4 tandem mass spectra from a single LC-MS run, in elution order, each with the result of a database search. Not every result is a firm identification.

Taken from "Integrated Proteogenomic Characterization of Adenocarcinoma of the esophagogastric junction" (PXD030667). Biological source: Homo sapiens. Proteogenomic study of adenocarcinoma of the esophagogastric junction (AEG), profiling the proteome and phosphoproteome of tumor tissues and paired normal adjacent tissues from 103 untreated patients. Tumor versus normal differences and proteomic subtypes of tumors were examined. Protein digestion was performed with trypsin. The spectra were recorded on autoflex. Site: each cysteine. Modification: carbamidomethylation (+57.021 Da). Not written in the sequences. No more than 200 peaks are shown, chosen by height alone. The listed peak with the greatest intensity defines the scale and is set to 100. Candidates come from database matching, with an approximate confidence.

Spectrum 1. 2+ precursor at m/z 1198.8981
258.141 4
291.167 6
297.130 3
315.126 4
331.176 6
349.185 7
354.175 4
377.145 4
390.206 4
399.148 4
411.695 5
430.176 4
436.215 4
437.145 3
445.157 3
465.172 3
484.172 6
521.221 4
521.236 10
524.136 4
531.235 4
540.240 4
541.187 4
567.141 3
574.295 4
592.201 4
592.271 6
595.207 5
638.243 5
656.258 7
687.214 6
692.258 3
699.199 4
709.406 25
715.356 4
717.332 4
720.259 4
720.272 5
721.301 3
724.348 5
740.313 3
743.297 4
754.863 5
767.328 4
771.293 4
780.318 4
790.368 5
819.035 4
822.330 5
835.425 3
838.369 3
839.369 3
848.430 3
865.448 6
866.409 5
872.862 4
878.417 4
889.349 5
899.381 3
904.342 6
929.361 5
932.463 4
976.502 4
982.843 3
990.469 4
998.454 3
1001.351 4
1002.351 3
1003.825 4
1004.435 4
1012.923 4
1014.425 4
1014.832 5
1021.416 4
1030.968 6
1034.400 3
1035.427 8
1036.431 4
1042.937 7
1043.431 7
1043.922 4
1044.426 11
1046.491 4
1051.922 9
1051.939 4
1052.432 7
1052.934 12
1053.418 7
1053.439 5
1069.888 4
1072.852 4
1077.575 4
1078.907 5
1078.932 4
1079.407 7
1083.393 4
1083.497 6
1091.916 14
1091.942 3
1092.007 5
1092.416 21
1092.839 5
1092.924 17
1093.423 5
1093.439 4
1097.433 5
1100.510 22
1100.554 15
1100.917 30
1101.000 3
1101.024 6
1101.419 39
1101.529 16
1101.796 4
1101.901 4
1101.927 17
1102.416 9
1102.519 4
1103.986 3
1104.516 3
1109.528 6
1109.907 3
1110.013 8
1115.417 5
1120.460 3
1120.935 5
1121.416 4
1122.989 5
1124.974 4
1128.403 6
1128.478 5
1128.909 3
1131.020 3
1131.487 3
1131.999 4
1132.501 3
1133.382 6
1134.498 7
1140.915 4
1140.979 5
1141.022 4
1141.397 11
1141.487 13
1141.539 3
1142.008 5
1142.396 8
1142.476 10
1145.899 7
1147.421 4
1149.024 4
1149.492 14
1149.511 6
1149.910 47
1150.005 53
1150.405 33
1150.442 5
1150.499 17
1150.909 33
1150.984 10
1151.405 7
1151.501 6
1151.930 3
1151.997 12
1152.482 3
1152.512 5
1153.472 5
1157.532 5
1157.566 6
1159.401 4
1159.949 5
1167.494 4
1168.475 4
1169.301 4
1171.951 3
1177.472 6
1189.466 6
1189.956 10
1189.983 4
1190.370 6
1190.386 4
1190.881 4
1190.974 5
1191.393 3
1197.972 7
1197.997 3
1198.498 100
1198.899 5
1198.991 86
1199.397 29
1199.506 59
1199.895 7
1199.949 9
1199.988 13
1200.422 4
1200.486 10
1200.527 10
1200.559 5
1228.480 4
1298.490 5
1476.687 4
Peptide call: DSTSQHDDDNIS[Phospho]TT[Phospho]S[Phospho]GFSSR (20%); alternatively DSTSQHDDDNIS[Phospho]T[Phospho]TS[Phospho]GFSSR (15%); alternatively DSTSQHDDDNIST[Phospho]T[Phospho]S[Phospho]GFSSR (15%)
Same sequence; the site is what is uncertain.
Ions assigned, assuming the first: 331.176 -> y3-H2O, 349.185 -> y3, 638.243 -> b6-H2O, 656.258 -> b6, 720.272 -> y6, 743.297 -> a7, 771.293 -> b7, 904.342 -> y8-H3PO4, 1001.351 -> b9, 1002.351 -> b9 M+1, 1003.825 -> y16++, 1092.416 -> y19-H3PO4++, 1092.924 -> y19-H3PO4++ M+1, 1093.423 -> y19-H3PO4++ M+2, 1141.397 -> y19++, 1149.910 -> prec-H3PO4++, 1150.405 -> prec-H3PO4++ M+1, 1150.909 -> prec-H3PO4++ M+2, 1151.405 -> prec-H3PO4++ M+3, 1190.370 -> prec-NH3++, 1190.881 -> prec-NH3++ M+1, 1191.393 -> prec-NH3++ M+2, 1198.899 -> prec++, 1200.486 -> a11, 1228.480 -> b11, 1298.490 -> y11-H3PO4

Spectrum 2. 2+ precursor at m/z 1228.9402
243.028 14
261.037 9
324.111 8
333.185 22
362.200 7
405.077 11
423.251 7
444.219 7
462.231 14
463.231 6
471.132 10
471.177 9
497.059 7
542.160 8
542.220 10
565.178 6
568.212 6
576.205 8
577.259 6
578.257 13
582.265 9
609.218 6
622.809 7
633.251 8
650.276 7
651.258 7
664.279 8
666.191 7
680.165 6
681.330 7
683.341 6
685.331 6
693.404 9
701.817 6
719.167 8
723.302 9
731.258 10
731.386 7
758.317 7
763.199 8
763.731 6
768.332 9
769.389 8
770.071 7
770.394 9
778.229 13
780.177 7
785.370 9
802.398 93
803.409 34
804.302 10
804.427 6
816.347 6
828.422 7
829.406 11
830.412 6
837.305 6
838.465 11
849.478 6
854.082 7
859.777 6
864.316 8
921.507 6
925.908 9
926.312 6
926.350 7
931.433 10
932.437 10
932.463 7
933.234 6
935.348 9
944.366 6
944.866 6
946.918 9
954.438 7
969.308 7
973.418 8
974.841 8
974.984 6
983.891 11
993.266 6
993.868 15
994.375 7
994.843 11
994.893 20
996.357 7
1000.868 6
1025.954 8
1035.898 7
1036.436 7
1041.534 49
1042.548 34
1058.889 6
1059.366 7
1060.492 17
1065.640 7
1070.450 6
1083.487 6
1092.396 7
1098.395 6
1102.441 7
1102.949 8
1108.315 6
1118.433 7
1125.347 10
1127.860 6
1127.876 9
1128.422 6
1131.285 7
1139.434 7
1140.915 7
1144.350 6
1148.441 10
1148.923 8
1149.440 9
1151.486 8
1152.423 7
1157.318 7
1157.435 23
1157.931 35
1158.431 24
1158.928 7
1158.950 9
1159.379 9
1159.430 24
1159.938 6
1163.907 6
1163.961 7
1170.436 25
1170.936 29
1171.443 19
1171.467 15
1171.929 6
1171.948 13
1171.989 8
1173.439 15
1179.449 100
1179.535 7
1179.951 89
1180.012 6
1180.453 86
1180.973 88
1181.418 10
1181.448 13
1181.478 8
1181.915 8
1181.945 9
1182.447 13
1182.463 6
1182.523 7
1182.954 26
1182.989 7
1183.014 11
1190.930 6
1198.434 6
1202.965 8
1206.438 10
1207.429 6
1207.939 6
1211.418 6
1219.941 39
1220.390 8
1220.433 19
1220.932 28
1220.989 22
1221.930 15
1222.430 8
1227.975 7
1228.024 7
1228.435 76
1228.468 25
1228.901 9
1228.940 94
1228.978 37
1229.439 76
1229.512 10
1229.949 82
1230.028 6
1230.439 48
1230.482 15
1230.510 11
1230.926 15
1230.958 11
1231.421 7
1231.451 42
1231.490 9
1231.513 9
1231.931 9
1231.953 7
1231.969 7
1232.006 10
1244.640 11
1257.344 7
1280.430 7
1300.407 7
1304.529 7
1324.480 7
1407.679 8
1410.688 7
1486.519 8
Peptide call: EGEEPTVY[Phospho]S[Phospho]DEEEPKDESAR via the M+1 peak (45%); alternatively EGEEPT[Phospho]VYS[Phospho]DEEEPKDESAR via the M+1 peak (15%); alternatively EGEEPT[Phospho]VY[Phospho]SDEEEPKDESAR via the M+1 peak (10%)
Same sequence; the site is what is uncertain.
Ions assigned, assuming the first: 333.185 -> y3, 444.219 -> y4-H2O, 462.231 -> y4, 463.231 -> y4 M+1, 577.259 -> y5, 578.257 -> y5 M+1, 785.370 -> y7-NH3, 802.398 -> y7, 803.409 -> y7 M+1, 931.433 -> y8, 932.437 -> y8 M+1, 1060.492 -> y9, 1092.396 -> b19-H3PO4++, 1163.907 -> y19++, 1179.449 -> prec-H3PO4++, 1179.951 -> prec-H3PO4++ M+1, 1180.453 -> prec-H3PO4++ M+2, 1219.941 -> prec-NH3++, 1220.433 -> prec-NH3++ M+1, 1220.932 -> prec-NH3++ M+2, 1304.529 -> y11

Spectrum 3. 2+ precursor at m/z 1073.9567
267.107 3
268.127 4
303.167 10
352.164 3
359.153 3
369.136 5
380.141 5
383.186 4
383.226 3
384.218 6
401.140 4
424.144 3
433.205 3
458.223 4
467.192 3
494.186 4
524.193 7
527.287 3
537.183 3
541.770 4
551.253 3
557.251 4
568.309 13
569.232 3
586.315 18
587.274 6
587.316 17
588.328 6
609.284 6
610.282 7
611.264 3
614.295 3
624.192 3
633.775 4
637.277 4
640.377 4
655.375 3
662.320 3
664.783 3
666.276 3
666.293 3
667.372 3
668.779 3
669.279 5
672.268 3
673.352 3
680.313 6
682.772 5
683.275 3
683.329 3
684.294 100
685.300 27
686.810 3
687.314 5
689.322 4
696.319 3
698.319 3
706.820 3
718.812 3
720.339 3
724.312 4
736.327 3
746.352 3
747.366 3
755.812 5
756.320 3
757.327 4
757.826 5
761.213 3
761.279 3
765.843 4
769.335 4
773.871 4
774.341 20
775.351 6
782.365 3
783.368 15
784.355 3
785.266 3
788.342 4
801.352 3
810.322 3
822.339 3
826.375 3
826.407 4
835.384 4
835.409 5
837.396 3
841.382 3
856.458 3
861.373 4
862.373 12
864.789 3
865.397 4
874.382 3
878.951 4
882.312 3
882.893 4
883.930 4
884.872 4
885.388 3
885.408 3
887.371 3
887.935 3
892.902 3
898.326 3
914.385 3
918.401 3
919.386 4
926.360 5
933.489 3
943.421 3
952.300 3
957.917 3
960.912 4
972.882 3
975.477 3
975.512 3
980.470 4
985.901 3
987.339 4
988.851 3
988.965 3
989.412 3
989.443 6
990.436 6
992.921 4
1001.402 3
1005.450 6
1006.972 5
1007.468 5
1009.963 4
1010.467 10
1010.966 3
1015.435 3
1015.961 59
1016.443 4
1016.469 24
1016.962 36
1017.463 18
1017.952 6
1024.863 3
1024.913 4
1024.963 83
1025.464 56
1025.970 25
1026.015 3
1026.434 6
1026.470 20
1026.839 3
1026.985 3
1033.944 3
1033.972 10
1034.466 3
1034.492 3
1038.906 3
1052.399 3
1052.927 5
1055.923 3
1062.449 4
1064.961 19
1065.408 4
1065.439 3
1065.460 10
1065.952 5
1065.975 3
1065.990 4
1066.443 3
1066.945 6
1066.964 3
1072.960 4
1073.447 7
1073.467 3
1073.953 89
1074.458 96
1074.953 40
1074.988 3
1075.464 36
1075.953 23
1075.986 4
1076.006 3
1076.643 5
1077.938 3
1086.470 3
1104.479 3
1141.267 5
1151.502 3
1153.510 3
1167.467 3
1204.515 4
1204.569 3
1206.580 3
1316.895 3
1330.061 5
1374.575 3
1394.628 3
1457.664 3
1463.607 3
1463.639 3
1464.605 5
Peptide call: TYDSGIHSGANTCVPSVSS[Phospho]K (55%); alternatively TYDSGIHSGANTCVPSVS[Phospho]SK (45%)
Same sequence; the site is what is uncertain.
Ions assigned, assuming the first: 303.167 -> y3-H3PO4, 380.141 -> b3, 383.226 -> int. VPSV, 401.140 -> y3, 524.193 -> b5, 569.232 -> y5-H2O, 586.315 -> y6-H3PO4, 609.284 -> a6, 637.277 -> b6, 666.276 -> y6-H2O, 682.772 -> b13++, 683.275 -> b13++ M+1, 684.294 -> y6, 685.300 -> y6 M+1, 706.820 -> y14-H3PO4++, 755.812 -> y14++, 756.320 -> y14++ M+1, 774.341 -> b7, 775.351 -> b7 M+1, 783.368 -> y7, 835.409 -> y17-H3PO4++, 861.373 -> b8, 892.902 -> y18-H3PO4++, 918.401 -> b9, 926.360 -> y8-NH3, 989.412 -> b10, 1024.963 -> prec-H3PO4++, 1025.464 -> prec-H3PO4++ M+1, 1025.970 -> prec-H3PO4++ M+2, 1026.434 -> y9-H2O, 1026.470 -> prec-H3PO4++ M+3, 1064.961 -> prec-H2O++, 1065.439 -> prec-NH3++, 1065.460 -> prec-H2O++ M+1, 1073.953 -> prec++, 1074.458 -> prec++ M+1, 1074.953 -> prec++ M+2, 1075.464 -> prec++ M+3, 1204.515 -> b12, 1463.607 -> b14, 1464.605 -> b14 M+1

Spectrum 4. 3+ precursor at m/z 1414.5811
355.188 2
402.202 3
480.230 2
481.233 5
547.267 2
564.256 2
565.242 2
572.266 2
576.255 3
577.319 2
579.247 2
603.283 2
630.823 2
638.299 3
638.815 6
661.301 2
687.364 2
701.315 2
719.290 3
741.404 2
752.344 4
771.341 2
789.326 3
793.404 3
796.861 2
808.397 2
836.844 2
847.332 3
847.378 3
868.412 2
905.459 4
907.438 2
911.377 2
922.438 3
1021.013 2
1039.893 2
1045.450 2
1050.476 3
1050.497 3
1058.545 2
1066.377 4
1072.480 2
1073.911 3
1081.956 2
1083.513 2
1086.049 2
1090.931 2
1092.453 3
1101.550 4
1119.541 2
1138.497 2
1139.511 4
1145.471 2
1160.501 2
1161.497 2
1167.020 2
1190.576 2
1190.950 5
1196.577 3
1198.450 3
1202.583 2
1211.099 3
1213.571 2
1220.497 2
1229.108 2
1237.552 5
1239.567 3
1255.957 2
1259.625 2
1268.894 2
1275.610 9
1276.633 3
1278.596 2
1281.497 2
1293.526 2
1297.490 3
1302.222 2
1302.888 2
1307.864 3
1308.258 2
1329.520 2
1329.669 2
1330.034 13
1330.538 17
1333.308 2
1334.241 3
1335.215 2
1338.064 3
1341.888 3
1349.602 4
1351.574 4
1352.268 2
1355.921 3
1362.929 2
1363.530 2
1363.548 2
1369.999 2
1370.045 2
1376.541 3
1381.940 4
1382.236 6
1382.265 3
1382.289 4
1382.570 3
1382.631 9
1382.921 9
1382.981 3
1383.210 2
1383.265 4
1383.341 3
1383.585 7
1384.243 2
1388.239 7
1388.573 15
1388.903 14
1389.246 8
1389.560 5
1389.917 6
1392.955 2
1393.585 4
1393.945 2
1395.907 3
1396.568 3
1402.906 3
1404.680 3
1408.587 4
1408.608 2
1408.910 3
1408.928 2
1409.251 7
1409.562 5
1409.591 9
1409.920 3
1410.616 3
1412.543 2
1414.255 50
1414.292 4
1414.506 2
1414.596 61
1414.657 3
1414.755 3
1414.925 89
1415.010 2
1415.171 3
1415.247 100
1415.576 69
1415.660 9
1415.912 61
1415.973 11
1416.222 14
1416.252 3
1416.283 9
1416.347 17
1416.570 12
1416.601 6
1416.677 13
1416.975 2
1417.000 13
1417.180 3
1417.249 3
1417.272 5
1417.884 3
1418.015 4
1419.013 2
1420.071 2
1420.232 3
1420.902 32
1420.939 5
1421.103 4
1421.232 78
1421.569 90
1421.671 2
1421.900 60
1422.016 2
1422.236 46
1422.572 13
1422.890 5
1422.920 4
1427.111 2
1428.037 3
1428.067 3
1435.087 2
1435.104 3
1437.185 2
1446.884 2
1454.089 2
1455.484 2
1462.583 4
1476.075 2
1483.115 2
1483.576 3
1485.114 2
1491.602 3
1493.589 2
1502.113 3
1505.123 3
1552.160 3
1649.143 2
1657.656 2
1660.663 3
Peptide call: YGTELNQGDMKPPSY[Phospho]DSDEGNETEVQPQQNSQLM[Oxidation]WK via the M+2 peak (15%); alternatively YGTELNQGDMKPPSYDSDEGNET[Phospho]EVQPQQNSQLM[Oxidation]WK via the M+2 peak (10%); alternatively YGTELNQGDMKPPS[Phospho]YDSDEGN[Deamidated]ETEVQPQQNSQLM[Oxidation]WK via the M+1 peak (10%); alternatively YGTELNQGDMKPPSYDS[Phospho]DEGNETEVQPQQNSQLM[Oxidation]WK via the M+2 peak (10%)
Ions assigned, assuming the first: 480.230 -> y3, 564.256 -> b5, 638.299 -> y10++, 808.397 -> y6, 922.438 -> y7, 1039.893 -> b18++, 1050.497 -> y8, 1072.480 -> y18-H2O++, 1237.552 -> b11, 1275.610 -> y10, 1493.589 -> y25-NH3++, 1502.113 -> y25++